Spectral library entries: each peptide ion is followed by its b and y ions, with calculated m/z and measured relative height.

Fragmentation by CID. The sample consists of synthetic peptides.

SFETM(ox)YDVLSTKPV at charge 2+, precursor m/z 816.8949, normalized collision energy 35
343.2340 12 y3
364.1503 2 b3
372.2367 2 y7(2+)
429.7502 3 y8(2+)
444.2816 8 y4
465.1980 5 b4
511.2819 4 y9(2+)
531.3137 36 y5
612.2334 7 b5
635.3234 3 y11(2+)
644.3978 24 y6
699.8447 31 y12(2+)
709.8290 27 b12(2+)
743.4662 13 y7
758.3554 59 b13(2+)
773.3789 9 y13(2+)
775.2967 10 b6
858.4931 9 y8
890.3237 5 b7
989.3921 15 b8
1021.5565 17 y9
1102.4762 35 b9
1168.5918 4 y10
1189.5082 10 b10
1269.6395 6 y11
1290.5558 17 b11
1398.6821 3 y12
1418.6508 100 b12

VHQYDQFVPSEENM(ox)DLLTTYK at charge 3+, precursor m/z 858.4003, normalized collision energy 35
411.2238 3 y3
459.7089 2 b7(2+)
500.7546 3 y8(2+)
509.2431 6 b8(2+)
512.2715 6 y4
557.7695 1 b9(2+)
625.3555 3 y5
665.8068 1 b11(2+)
686.8187 1 y11(2+)
730.3281 3 b12(2+)
738.4396 2 y6
771.3420 8 b6
778.8611 100 y13(2+)
787.3495 2 b13(2+)
828.3953 9 y14(2+)
901.9295 1 y15(2+)
918.4105 8 b7
965.9588 2 y16(2+)
974.9227 3 b16(2+)
1000.5020 2 y8
1017.4789 46 b8
1031.4647 9 b17(2+)
1081.9886 2 b18(2+)
1114.5449 3 y9
1132.5125 2 b19(2+)
1214.0441 2 b20(2+)
1243.5875 2 y10
1459.6488 1 b12
1556.7148 7 y13

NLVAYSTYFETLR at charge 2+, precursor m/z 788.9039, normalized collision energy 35
228.1343 7 b2
288.2030 3 y2
327.2027 68 b3
389.2507 17 y3
398.2398 32 b4
518.2933 18 y4
561.3031 33 b5
590.2877 2 y9(2+)
648.3351 37 b6
665.3617 38 y5
675.3405 12 y11(2+)
731.8824 18 y12(2+)
749.3828 13 b7
828.4250 25 y6
912.4462 13 b8
929.4727 40 y7
1016.5048 83 y8
1059.5145 12 b9
1179.5681 72 y9
1188.5571 18 b10
1250.6052 100 y10
1349.6736 35 y11

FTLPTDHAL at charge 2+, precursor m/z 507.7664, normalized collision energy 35
203.1390 2 y2
249.1234 19 b2
327.1663 3 y6(2+)
340.1979 2 y3
362.2074 3 b3
383.7083 27 y7(2+)
442.2191 7 b8(2+)
556.2725 2 y5
653.3253 100 y6
766.4094 45 y7
867.4570 3 y8
883.4308 2 b8

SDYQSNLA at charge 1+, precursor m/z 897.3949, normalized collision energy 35
366.1296 2 b3
404.2140 3 y4
494.1881 6 b4
532.2725 4 y5
581.2202 5 b5
695.3359 11 y6
808.3472 100 b7

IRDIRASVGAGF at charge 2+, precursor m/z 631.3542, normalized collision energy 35
223.1077 10 y2
270.1924 12 b2
294.1448 2 y3
351.1663 6 y4
363.2245 1 b6(2+)
385.2194 79 b3
406.7405 10 b7(2+)
439.2481 4 y9(2+)
450.2347 4 y5
456.2747 7 b8(2+)
484.7854 10 b9(2+)
496.7616 2 y10(2+)
498.3035 10 b4
520.3040 12 b10(2+)
537.2667 4 y6
548.8147 49 b11(2+)
574.8122 12 y11(2+)
608.3038 16 y7
654.4045 6 b5
725.4417 4 b6
764.4050 6 y8
812.4737 1 b7
877.4890 100 y9
968.5636 2 b9
992.5160 30 y10
1096.6222 2 b11

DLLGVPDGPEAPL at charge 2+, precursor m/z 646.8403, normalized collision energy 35
229.1183 7 b2
300.1918 2 y3
342.2024 3 b3
399.2238 6 b4
498.2922 60 b5
526.2871 2 y5
583.3086 6 y6
595.3450 1 b6
710.3719 4 b7
767.3934 1 b8
795.3883 100 y8
894.4567 2 y9
951.4782 6 y10
993.4888 3 b10
1064.5259 13 b11
1161.5786 2 b12

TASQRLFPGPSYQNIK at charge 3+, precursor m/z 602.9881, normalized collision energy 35
329.1876 1 b6(2+)
374.2398 1 y3
402.7218 12 b7(2+)
425.2269 32 y7(2+)
451.2481 7 b8(2+)
479.7589 12 b9(2+)
502.2984 100 y4
528.2853 3 b10(2+)
544.2838 3 b5
571.8013 5 b11(2+)
575.7982 18 y10(2+)
632.3402 2 y11(2+)
653.3329 1 b12(2+)
657.3679 9 b6
665.3617 4 y5
710.3908 3 y12(2+)
717.3622 1 b13(2+)
752.3937 3 y6
774.4201 7 y13(2+)
804.4363 60 b7
817.9361 84 y14(2+)
830.9257 3 b15(2+)
849.4465 12 y7
853.4547 3 y15(2+)
906.4680 8 y8
958.5105 10 b9
1003.5208 30 y9

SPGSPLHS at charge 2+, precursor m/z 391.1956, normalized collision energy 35
185.0921 27 b2
227.1264 4 y4(2+)
242.1135 7 b3
243.1088 6 y2
270.6425 1 y5(2+)
299.1532 2 y6(2+)
329.1456 26 b4
338.6743 50 b7(2+)
347.6796 100 y7(2+)
356.1928 1 y3
453.2456 39 y4
539.2824 6 b6
540.2776 15 y5
597.2991 70 y6
676.3413 2 b7
694.3519 2 y7

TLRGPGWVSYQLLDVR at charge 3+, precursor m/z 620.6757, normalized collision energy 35
175.1190 2 y1
215.1390 1 b2
251.6528 2 y4(2+)
274.1874 51 y2
371.2401 5 b3
372.2242 6 y6(2+)
384.7112 11 b7(2+)
389.2143 59 y3
428.2616 3 b4
434.2454 45 b8(2+)
453.7558 15 y7(2+)
477.7614 24 b9(2+)
497.2718 18 y8(2+)
502.2984 79 y4
546.8060 11 y9(2+)
559.2931 31 b10(2+)
582.3358 4 b6
615.3824 37 y5
679.8644 100 b12(2+)
736.4064 85 b13(2+)
743.4410 55 y6
745.3936 5 y13(2+)
768.4152 20 b7
793.9199 74 b14(2+)
823.4441 7 y14(2+)
843.4541 27 b15(2+)
867.4835 28 b8
906.5043 19 y7
954.5156 12 b9
993.5364 39 y8
1092.6047 4 y9
1117.5789 3 b10

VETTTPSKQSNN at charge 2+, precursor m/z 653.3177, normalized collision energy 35
229.1183 2 b2
247.1037 2 y2
330.1660 6 b3
387.6907 2 y7(2+)
431.2137 2 b4
462.1943 3 y4
486.7535 9 b9(2+)
530.2695 5 b10(2+)
532.2613 17 b5
539.2622 16 y10(2+)
587.2910 36 b11(2+)
590.2892 7 y5
603.7835 14 y11(2+)
629.3141 10 b6
677.3213 3 y6
716.3461 1 b7
774.3741 100 y7
844.4411 6 b8
875.4218 10 y8
972.4996 7 b9
976.4694 3 y9
1059.5317 6 b10
1077.5171 10 y10
1173.5746 3 b11

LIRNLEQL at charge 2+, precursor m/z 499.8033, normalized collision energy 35
227.1754 5 b2
249.1634 1 b4(2+)
260.1605 12 y2
370.2267 8 b6(2+)
383.2765 7 b3
389.2031 4 y3
434.2560 100 b7(2+)
443.2613 4 y7(2+)
610.4035 14 b5
616.3301 4 y5
739.4461 41 b6
772.4312 12 y6
867.5047 13 b7
885.5153 1 y7

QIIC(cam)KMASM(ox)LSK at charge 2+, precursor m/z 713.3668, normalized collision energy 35
536.2534 40 y9(2+)
581.2963 60 y5
592.7954 100 y10(2+)
640.3140 40 b11(2+)
649.3375 100 y11(2+)
652.3334 80 y6
783.3739 80 y7
845.4372 20 b7
911.4689 40 y8
1071.4995 80 y9
1184.5836 60 y10
1279.6207 20 b11